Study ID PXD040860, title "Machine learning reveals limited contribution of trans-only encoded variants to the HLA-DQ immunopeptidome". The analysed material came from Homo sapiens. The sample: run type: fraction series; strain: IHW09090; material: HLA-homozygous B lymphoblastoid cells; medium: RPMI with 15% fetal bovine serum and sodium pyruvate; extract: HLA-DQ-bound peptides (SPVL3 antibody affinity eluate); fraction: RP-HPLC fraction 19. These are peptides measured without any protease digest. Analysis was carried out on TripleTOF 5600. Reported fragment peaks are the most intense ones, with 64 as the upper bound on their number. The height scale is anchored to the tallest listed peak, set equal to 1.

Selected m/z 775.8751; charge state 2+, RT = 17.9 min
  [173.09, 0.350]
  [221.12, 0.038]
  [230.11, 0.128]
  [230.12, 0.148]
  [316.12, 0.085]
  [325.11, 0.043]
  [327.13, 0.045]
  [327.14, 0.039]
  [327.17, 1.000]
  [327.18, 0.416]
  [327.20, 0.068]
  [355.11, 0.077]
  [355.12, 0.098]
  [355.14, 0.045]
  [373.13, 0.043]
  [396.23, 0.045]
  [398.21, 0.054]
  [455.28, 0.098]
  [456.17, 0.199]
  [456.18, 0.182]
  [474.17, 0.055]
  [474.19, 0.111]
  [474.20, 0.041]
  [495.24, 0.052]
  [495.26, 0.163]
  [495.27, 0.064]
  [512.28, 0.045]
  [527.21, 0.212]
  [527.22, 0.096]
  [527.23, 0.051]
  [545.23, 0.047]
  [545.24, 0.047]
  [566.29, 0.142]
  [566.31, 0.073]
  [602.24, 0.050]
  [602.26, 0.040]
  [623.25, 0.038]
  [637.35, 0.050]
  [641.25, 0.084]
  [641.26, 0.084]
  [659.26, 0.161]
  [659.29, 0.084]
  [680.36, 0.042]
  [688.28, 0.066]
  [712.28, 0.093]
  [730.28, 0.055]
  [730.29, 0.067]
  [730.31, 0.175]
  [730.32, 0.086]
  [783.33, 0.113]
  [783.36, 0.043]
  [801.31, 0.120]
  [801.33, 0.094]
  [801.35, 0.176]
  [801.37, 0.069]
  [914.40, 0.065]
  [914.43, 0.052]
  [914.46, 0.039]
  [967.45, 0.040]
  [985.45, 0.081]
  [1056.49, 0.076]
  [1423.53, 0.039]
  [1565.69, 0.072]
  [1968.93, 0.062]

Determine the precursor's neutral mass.
It is 1549.736 Da, since (m/z − 1.00728) × 2 gives that value.

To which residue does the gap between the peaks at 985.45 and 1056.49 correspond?
Delta = 71.04; match: alanine (A) (residue mass 71.04).

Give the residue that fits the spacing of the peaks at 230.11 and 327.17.
The difference is 97.06, which corresponds to proline (P), residue mass 97.05.

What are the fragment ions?
173.09	y(2)+
230.11	y(3)+
316.12	b(3)+
327.17	y(4)+
355.12	b(4)-H2O+
398.21	y(5)+
456.17	b(5)-H2O+
474.19	b(5)+
495.26	y(6)+
527.21	b(6)-H2O+
545.23	b(6)+
566.29	y(7)+
602.24	b(7)+
641.25	b(8)-H2O+
659.26	b(8)+
712.28	b(9)-H2O+
730.29	b(9)+
783.33	b(10)-H2O+
801.35	b(10)+
914.43	b(11)+
967.45	b(12)-H2O+
985.45	b(12)+
1056.49	b(13)+

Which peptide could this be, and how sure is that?
[Acetyl]-ADSGTAGGAALAAPAPGPG
Match confidence: 0.99
Next best: none

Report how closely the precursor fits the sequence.
Expected m/z 775.8759; deviation -1.0 ppm.

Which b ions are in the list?
b3, b5, b6, b7, b8, b9, b10, b11, b12 and b13.

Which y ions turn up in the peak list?
y2, y3, y4, y5, y6 and y7.